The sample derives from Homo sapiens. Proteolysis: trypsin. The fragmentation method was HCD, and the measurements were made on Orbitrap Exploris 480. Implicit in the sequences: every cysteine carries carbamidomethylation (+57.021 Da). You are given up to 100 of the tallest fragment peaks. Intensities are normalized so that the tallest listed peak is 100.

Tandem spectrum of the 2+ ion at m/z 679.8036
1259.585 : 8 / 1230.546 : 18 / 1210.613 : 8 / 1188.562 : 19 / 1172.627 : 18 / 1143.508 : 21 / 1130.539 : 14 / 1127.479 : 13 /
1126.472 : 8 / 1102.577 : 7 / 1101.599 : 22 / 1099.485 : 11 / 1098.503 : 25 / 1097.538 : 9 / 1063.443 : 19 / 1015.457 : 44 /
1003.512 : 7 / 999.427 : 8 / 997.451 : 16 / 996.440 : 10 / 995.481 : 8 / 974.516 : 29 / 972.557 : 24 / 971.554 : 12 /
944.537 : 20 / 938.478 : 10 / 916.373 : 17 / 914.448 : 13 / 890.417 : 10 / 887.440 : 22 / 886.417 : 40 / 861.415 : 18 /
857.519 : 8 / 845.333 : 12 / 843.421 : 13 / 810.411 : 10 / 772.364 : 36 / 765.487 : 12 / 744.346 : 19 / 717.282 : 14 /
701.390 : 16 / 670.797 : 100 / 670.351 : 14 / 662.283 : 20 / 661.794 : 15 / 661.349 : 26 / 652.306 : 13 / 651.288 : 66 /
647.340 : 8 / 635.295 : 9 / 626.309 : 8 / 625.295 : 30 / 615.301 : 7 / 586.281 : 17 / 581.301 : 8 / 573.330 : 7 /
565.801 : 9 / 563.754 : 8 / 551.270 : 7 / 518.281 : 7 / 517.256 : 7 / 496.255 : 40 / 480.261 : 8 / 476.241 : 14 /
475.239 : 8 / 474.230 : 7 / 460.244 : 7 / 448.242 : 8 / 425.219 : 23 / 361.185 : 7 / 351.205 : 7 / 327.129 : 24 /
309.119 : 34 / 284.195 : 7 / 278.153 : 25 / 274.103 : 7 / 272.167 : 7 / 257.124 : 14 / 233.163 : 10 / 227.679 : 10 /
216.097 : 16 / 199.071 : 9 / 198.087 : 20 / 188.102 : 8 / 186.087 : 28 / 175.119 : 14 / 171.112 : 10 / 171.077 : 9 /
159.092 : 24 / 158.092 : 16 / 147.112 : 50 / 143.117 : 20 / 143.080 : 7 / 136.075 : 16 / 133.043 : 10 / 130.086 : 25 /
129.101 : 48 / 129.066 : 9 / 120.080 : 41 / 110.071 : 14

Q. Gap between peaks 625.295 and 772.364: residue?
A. Peak-to-peak difference 147.069; matches phenylalanine (F), residue mass 147.068.

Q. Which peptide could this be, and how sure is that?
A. QSQENFEAFMK
Confidence in the match: 0.99

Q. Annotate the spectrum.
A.
120.08,imm F
129.10,y1-H2O+
130.09,y1-NH3+
147.11,y1+
188.10,a2+
198.09,b2-H2O+
199.07,b2-NH3+
216.10,b2+
278.15,y2+
327.13,b3-NH3+
425.22,y3+
496.26,y4+
625.30,y5+
670.80,p-H2O++
717.28,b6-NH3+
772.36,y6+
845.33,b7-H2O+
886.42,y7+
916.37,b8-H2O+
997.45,y8-H2O+
1015.46,y8+
1063.44,b9-H2O+
1126.47,y9-NH3+
1143.51,y9+
1230.55,y10+

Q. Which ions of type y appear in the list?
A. y1, y2, y3, y4, y5, y6, y7, y8, y9 and y10.

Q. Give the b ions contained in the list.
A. b2.

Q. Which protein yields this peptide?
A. Fatty acid-binding protein, liver (FABP1, P07148), residues 10 to 20.

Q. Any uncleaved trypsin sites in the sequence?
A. No missed sites.